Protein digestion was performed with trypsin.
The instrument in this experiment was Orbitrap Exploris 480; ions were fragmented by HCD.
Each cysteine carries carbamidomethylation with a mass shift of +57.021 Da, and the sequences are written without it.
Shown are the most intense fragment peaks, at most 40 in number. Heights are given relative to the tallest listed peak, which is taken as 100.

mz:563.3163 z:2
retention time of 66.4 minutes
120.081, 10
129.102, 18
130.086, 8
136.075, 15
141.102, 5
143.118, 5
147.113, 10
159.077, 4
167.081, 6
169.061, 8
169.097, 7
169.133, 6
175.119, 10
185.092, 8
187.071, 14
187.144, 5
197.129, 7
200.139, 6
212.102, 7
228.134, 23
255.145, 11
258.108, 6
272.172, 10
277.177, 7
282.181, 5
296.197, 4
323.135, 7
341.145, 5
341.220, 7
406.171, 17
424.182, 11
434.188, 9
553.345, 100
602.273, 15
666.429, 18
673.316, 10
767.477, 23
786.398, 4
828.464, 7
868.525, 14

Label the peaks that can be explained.
175.119,y1
272.172,y2
553.345,y5
277.177,y5++
666.429,y6
767.477,y7
868.525,y8
187.071,b2
258.108,b3
255.145,y2-NH3
169.061,b2-H2O
341.145,b4-H2O
159.077,a2
141.102,int. PA-CO
169.097,int. PA
282.181,int. LPA

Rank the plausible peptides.
#1 EGATTLPALPR, probability 99%

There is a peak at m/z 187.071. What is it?
You are looking at b2 at m/z 187.071, which corresponds to the first 2 residues (EG), charge 1+.

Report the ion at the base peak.
m/z 553.345 = y5; the last 5 residues (PALPR), charge 1+.

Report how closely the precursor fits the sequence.
The expected m/z is 563.3168, making the error -0.8 ppm.